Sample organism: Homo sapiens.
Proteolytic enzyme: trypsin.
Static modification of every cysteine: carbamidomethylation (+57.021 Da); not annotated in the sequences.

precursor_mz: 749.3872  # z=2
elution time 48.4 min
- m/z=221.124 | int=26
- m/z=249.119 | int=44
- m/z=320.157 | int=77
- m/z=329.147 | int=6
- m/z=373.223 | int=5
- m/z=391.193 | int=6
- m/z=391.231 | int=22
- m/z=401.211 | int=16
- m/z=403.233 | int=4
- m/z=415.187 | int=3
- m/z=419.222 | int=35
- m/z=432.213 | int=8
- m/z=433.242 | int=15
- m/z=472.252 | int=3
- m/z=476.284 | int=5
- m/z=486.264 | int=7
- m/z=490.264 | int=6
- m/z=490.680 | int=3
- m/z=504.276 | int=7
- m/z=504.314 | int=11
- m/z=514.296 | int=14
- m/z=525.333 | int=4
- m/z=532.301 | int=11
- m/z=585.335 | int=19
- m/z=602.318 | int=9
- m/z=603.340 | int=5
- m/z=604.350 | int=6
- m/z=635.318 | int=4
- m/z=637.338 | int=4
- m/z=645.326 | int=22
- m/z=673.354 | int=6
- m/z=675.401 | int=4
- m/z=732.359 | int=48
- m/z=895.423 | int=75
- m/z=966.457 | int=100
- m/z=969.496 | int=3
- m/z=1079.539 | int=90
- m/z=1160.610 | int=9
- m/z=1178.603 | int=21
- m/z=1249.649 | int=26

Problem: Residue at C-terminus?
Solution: Arginine [R].

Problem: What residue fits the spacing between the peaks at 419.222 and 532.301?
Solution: The two peaks differ by 113.079; this matches leucine or isoleucine (L/I), residue mass 113.084.

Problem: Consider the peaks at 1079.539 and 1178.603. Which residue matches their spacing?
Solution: The interval measures 99.064 and matches valine (V), residue mass 99.068.

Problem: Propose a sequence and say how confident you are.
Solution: TFAVLAYSNVQER
Confidence: high, 99%

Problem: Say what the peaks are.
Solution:
a2 221.124
b2 249.119
b3 320.157
a4 391.231
b4-H2O 401.211
y3-NH3 415.187
b4 419.222
y3 432.213
a5 504.314
b5-H2O 514.296
b5 532.301
b6-H2O 585.335
b6 603.340
y5 645.326
y6 732.359
y7 895.423
y8 966.457
y9 1079.539
y10-H2O 1160.610
y10 1178.603
y11 1249.649

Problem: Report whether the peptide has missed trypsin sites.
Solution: None.

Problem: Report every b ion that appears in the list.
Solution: b2, b3, b4, b5 and b6.

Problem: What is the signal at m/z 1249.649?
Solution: The signal at m/z 1249.649 is annotated y11: the last 11 residues (AVLAYSNVQER), charge 1+.